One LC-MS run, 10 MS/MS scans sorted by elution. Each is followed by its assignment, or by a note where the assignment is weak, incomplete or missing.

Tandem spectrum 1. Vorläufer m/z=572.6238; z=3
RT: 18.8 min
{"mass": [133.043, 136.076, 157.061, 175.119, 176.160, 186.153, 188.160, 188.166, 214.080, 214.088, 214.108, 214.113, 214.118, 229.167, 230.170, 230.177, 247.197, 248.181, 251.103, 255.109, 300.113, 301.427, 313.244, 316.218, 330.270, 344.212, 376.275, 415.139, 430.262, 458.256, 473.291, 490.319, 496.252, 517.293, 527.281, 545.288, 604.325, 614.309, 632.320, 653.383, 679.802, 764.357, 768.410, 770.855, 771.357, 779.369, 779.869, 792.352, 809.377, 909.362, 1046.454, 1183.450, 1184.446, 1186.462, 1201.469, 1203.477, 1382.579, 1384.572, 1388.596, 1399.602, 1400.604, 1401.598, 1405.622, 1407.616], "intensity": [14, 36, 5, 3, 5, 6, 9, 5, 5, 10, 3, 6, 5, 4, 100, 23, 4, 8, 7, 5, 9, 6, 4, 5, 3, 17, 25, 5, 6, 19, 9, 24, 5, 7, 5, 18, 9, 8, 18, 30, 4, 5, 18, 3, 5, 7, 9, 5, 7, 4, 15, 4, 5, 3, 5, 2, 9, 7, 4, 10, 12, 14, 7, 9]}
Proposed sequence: [+229.1629]-NNSSC[+57.0215]RN[+0.9840]YNK[+229.1629]
ID confidence: fairly confident, 95%
Elemental formula: C64[13C]8H116N20[15N]2O24S; Precursor error: +1.9 ppm; Matched intensity: 59%; Order not shown by the fragments: none
Ion assignments: C(cam) immonium (133.043), Y immonium (136.076), cleaved tag (230.170), a1 (316.218), b1 (344.212), y1 (376.275), a2 (430.262), b2 (458.256), y2-NH3 (473.291), y2 (490.319), a3 (517.293), b3-H2O (527.281), b3 (545.288), a4 (604.325), b4-H2O (614.309), b4 (632.320), y3 (653.383), a5 (764.357), y4 (768.410), b5 (792.352), b7-NH3 (1046.454)

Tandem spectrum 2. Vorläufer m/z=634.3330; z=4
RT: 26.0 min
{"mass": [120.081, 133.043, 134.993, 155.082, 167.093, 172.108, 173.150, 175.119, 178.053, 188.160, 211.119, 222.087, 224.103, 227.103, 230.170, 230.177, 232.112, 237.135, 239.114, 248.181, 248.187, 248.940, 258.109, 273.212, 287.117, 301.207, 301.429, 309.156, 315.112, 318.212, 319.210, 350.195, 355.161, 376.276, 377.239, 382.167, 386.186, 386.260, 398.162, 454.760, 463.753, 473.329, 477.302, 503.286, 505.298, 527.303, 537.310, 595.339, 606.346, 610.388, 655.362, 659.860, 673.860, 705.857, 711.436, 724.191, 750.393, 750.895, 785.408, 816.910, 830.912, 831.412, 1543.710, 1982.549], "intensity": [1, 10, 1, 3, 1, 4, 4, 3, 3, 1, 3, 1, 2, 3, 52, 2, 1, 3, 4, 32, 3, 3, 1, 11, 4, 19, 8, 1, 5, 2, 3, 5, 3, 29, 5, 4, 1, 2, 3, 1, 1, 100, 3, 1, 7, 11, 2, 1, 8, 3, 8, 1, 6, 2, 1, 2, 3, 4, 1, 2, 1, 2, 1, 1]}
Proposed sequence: [+229.1629]-APEQPRPMQEP[+15.9949]GC[+57.0215]VTHPK[+229.1629] selected as M+1
ID confidence: leaning, 75%
Alternatives: [+229.1629]-APEQPRPM[+15.9949]QEPGC[+57.0215]VTHPK[+229.1629] selected as M+1 - doubtful, 20%
The site of the modification is ambiguous.
Ion assignments (first sequence): C(cam) immonium (133.043), TH-CO internal (211.119), PE internal (227.103), cleaved tag (230.170), TH internal (239.114), EQ internal (258.109), a1 (273.212), b1 (301.207), PEQ internal (355.161), y1 (376.276), b6++ (454.760), y2 (473.329), b7++ (503.286), b3 (527.303), y3 (610.388), b4 (655.362), y4 (711.436)

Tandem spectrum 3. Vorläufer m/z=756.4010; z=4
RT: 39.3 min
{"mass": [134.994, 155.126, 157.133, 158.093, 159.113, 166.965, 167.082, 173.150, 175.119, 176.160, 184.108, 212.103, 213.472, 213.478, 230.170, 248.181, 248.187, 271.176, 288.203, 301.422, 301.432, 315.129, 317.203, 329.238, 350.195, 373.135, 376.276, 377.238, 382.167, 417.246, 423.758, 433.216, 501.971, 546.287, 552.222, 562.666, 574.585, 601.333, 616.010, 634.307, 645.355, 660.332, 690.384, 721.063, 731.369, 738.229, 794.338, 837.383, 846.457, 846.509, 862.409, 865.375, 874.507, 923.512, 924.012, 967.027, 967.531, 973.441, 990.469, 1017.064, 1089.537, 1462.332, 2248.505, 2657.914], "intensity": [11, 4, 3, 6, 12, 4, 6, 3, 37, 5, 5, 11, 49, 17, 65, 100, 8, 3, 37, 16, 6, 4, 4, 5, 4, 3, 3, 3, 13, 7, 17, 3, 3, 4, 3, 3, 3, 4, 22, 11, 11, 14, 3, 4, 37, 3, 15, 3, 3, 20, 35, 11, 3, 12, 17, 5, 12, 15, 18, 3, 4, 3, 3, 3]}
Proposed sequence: [+229.1629]-SK[+229.1629]GDK[+229.1629]PEAETDSVQMANEELR selected as M+1
ID confidence: confident, 99%
Elemental formula: C118[13C]12H216N31[15N]3O45S; Matched intensity: 50%; Order not shown by the fragments: K2-D4, K5-D11
Ion assignments: y1-NH3 (158.093), y1 (175.119), cleaved tag (230.170), y2-NH3 (271.176), y2 (288.203), ANE internal (315.129), b1 (317.203), NEE internal (373.135), y3 (417.246), b4++ (423.758), y4 (546.287), b11+++ (616.010), y5 (660.332), y6 (731.369), b4 (846.509), y7 (862.409), b11++ (923.512), b11++ M+1 (924.012), b12++ (967.027), b12++ M+1 (967.531), y8-NH3 (973.441), y8 (990.469), y9 (1089.537)

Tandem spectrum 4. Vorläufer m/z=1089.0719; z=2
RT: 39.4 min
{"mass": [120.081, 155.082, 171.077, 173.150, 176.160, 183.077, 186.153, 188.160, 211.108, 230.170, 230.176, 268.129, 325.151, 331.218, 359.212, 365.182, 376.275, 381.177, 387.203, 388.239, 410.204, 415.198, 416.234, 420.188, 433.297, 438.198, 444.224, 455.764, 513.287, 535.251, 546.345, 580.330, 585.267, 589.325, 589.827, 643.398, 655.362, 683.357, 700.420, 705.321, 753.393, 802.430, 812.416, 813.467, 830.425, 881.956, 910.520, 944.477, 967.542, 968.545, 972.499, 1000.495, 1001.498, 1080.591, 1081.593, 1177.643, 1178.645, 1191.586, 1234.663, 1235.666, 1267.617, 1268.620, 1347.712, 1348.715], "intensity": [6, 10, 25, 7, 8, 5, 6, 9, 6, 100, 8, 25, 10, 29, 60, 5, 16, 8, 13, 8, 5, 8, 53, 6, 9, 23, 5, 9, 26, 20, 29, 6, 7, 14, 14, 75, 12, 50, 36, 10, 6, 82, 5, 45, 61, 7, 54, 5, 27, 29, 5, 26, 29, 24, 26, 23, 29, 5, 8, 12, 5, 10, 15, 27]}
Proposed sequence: [+229.1629]-EGPP[+15.9949]GFP[+15.9949]GPP[+15.9949]GPP[+15.9949]GPP[+15.9949]GK[+229.1629]
ID confidence: leaning, 75%
Ion assignments: F immonium (120.081), GP internal (155.082), P[+15.9949]G internal (171.077), PP[+15.9949] internal (211.108), cleaved tag (230.170), GPP[+15.9949] internal (268.129), GPP[+15.9949]G internal (325.151), a1 (331.218), b1 (359.212), PP[+15.9949]GP internal (365.182), y1 (376.275), P[+15.9949]GPP[+15.9949] internal (381.177), a2 (388.239), PP[+15.9949]GF internal (415.198), b2 (416.234), y2 (433.297), P[+15.9949]GPP[+15.9949]G internal (438.198), b3 (513.287), P[+15.9949]GPP[+15.9949]GP internal (535.251), y3 (546.345), PP[+15.9949]GFP[+15.9949]G internal (585.267), y10++ (589.325), y10++ M+1 (589.827), y4 (643.398), a5 (655.362), b5 (683.357), y5 (700.420), a6 (802.430), b6-H2O (812.416), y6 (813.467), b6 (830.425), y7 (910.520), y8 (967.542), y8 M+1 (968.545), a8 (972.499), b8 (1000.495), b8 M+1 (1001.498), y9 (1080.591), y9 M+1 (1081.593), y10 (1177.643), y10 M+1 (1178.645), y11 (1234.663), b11 (1267.617), y12 (1347.712)

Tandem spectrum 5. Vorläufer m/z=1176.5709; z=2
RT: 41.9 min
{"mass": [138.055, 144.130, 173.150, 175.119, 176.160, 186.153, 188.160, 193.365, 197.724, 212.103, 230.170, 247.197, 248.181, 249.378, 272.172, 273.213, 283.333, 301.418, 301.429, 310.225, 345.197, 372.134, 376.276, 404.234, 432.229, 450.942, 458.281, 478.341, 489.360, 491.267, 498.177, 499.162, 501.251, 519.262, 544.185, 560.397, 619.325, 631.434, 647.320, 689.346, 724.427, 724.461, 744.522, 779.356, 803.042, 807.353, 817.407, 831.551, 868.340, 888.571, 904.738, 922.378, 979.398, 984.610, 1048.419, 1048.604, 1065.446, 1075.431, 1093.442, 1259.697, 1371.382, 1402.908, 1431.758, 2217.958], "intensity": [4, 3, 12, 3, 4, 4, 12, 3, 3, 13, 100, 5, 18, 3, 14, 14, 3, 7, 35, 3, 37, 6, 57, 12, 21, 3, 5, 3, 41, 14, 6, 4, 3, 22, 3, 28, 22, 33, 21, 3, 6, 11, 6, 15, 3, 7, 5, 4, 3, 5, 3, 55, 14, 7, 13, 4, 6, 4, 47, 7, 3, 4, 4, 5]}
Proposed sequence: [+229.1629]-DSSQC[+57.0215]N[+0.9840]GNPNC[+57.0215]GSIAALK[+229.1629]
ID confidence: confident, 99%
Elemental formula: C89[13C]8H160N26[15N]2O35S2; Precursor error: +0.9 ppm; Matched intensity: 71%; Order not shown by the fragments: P9-N10
Ion assignments: NP internal (212.103), cleaved tag (230.170), b1 (345.197), PNC[+57.0215] internal (372.134), y1 (376.276), a2 (404.234), b2 (432.229), y2 (489.360), a3 (491.267), b3-H2O (501.251), b3 (519.262), y3 (560.397), a4 (619.325), y4 (631.434), b4 (647.320), y5 (744.522), a5 (779.356), b5 (807.353), y6 (831.551), y7 (888.571), b6 (922.378), b7 (979.398), y8 (1048.604), a8 (1065.446), b8-H2O (1075.431), b8 (1093.442), y10 (1259.697)

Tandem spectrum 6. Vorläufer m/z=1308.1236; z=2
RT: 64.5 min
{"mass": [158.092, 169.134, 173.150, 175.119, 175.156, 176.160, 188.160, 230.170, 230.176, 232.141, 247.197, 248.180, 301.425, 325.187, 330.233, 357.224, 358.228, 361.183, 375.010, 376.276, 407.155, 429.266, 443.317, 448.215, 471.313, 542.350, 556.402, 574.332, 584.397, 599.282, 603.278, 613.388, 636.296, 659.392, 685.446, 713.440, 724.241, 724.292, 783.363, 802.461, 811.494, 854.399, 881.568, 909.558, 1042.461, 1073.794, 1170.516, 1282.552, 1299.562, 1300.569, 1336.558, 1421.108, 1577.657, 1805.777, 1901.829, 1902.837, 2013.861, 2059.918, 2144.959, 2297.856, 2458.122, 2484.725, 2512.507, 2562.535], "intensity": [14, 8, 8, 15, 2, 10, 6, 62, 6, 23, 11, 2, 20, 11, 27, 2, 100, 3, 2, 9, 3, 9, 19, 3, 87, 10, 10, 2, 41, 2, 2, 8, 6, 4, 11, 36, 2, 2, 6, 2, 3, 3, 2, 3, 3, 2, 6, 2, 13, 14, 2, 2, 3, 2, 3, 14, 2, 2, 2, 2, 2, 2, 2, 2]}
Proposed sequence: [+229.1629]-QLIEPVQ[+0.9840]YDEQGMAFSTSEGR
ID confidence: fairly confident, 95%
Elemental formula: C110[13C]4H176N27[15N]O40S; Precursor error: -3.7 ppm; Matched intensity: 74%; Order not shown by the fragments: Y8-D9, G12-M13, S16-T17
Ion assignments: y1-NH3 (158.092), y1 (175.119), cleaved tag (230.170), y2 (232.141), a1 (330.233), b1 (358.228), y3 (361.183), a2 (443.317), y4 (448.215), b2 (471.313), a3 (556.402), b3 (584.397), y6 (636.296), a4 (685.446), b4 (713.440), y7 (783.363), y8 (854.399), a6 (881.568), b6 (909.558), y10 (1042.461), y11 (1170.516), y12 (1299.562), y12 M+1 (1300.569), y14 (1577.657), y16 (1805.777), y18-H2O (2013.861), y19 (2144.959)

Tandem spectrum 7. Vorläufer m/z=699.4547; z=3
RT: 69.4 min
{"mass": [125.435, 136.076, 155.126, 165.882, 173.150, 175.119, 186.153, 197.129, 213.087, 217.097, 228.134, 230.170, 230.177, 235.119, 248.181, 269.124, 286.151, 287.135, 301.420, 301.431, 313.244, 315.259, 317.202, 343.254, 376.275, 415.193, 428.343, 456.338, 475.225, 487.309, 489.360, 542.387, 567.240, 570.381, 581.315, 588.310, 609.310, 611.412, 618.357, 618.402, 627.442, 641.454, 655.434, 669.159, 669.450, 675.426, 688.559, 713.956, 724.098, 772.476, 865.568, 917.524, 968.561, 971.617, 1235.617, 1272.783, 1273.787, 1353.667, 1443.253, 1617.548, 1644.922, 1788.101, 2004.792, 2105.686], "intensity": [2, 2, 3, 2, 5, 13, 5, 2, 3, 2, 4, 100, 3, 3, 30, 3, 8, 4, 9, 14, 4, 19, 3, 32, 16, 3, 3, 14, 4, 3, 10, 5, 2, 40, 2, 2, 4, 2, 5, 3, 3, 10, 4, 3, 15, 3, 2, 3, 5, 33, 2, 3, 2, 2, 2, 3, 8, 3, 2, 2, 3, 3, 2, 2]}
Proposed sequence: [+229.1629]-LLNVPVTK[+229.1629]PGEIK[+229.1629] selected as M+1
ID confidence: confident, 99%
Elemental formula: C89[13C]12H174N19[15N]3O24; Matched intensity: 61%; Order not shown by the fragments: P5-V6, T7-K8
Ion assignments: cleaved tag (230.170), a1 (315.259), b1 (343.254), y1 (376.275), a2 (428.343), b2 (456.338), y2 (489.360), a3 (542.387), b3 (570.381), y3 (618.402), a4 (641.454), PVTK[+229.1629] internal (655.434), b4 (669.450), y4 (675.426), y9++ (713.956), y5 (772.476), b6 (865.568)

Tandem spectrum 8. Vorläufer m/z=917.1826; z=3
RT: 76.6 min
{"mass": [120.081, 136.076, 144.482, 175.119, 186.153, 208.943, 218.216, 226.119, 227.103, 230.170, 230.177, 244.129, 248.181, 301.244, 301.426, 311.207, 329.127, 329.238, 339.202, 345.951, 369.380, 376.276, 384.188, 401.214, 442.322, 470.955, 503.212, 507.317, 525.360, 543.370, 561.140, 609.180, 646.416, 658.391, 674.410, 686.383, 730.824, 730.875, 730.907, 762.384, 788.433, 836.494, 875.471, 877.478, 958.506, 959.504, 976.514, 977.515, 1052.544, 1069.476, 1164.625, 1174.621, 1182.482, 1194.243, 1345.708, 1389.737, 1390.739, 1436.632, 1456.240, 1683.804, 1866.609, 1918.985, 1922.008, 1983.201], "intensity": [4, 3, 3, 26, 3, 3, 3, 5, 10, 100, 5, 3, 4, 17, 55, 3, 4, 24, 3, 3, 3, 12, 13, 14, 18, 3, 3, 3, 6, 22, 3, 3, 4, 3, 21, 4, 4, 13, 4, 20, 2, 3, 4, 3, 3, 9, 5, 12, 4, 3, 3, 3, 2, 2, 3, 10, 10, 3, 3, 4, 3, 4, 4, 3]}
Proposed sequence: [+229.1629]-VLTMPAC[+57.0215]K[+229.1629]PQLTYTATLPER selected as M+1
ID confidence: fairly confident, 90%
Elemental formula: C117[13C]8H208N28[15N]2O34S2; Matched intensity: 54%; Order not shown by the fragments: P5-K8, P9-Q10, L11-T14, A15-L17, P18-E19
Ion assignments: Y immonium (136.076), y1 (175.119), cleaved tag (230.170), a1 (301.244), PAC[+57.0215] internal (329.127), b1 (329.238), PQL internal (339.202), y3-NH3 (384.188), y3 (401.214), b2 (442.322), b3-H2O (525.360), b3 (543.370), a4 (646.416), b4 (674.410), y6 (686.383), y10 (1164.625), y12 (1389.737), y12 M+1 (1390.739)

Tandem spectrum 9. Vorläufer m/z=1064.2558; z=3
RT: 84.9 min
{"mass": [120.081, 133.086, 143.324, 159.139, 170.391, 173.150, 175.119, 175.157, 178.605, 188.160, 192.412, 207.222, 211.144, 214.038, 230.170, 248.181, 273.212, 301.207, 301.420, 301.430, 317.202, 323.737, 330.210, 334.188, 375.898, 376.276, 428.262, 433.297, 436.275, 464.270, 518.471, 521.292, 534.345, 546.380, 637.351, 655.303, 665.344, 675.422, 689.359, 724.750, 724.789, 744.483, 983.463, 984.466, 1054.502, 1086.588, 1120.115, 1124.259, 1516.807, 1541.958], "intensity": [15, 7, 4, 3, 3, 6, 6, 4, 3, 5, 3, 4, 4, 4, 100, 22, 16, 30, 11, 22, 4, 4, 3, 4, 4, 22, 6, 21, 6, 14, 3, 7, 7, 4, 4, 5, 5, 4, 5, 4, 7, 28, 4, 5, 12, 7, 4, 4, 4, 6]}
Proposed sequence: [+229.1629]-AYGGSGSSSAFTSFLPPRPLVHPLTGK[+229.1629] selected as M+1
ID confidence: fairly confident, 90%
Elemental formula: C141[13C]8H231N35[15N]2O40; Matched intensity: 61%; Order not shown by the fragments: G4-S5, G6-S9, F11-H22, P23-L24
Ion assignments: F immonium (120.081), cleaved tag (230.170), a1 (273.212), b1 (301.207), VHP internal (334.188), y1 (376.276), y2 (433.297), a2 (436.275), b2 (464.270), b3 (521.292), y3 (534.345), a5 (637.351), b5 (665.344), y5 (744.483), b9 (983.463), b9 M+1 (984.466), b10 (1054.502)

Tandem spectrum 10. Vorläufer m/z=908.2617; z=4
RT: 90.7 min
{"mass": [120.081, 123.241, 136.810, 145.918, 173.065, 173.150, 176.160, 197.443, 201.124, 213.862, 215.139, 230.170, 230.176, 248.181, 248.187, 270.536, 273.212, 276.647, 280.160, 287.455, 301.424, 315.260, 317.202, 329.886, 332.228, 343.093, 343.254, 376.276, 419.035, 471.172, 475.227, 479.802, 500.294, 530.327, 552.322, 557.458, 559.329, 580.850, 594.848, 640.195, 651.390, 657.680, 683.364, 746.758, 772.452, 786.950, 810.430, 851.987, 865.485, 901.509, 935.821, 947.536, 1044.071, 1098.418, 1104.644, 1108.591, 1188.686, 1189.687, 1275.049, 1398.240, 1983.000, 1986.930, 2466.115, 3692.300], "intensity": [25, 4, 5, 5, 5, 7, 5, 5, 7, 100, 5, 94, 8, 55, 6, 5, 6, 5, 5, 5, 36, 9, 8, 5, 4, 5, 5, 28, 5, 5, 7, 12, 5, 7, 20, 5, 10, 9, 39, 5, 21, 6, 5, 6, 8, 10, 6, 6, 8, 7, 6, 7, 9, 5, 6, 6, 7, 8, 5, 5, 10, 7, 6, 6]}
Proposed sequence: [+229.1629]-IK[+229.1629]EETEIIEGEVVEIQIDRPATGTGSK[+229.1629] selected as M+1
ID confidence: tentative, 50%
Alternatives: [+229.1629]-IK[+229.1629]EETEIIEGEVVEIQ[+0.9840]IDRPATGTGSK[+229.1629] - doubtful, 20%
The extra dalton could be deamidation or an isotope peak.
Ion assignments (first sequence): cleaved tag (230.170), a1 (315.260), b1 (343.254), y1 (376.276), b4++ (479.802), b5++ (530.327), y9++ (552.322), b6++ (594.848), b7++ (651.390), b9++ (772.452), y13++ (786.950), b11++ (865.485), y8 (947.536), b6 (1188.686), b6 M+1 (1189.687)

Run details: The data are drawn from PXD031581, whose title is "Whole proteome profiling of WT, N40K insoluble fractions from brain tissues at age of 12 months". organism=Mus musculus. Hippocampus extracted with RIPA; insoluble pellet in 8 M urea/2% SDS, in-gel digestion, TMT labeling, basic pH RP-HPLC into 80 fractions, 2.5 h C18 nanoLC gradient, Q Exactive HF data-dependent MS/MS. Recorded for this sample: run type: fraction series; material: hippocampus; time: 12 months of age; extract: RIPA-insoluble fraction (8 M urea, 2% SDS); tmt mix: wild type and N40K transgenic; fraction: 36. Protease for the digest: trypsin. Spectra from Q Exactive HF, fragmentation method HCD.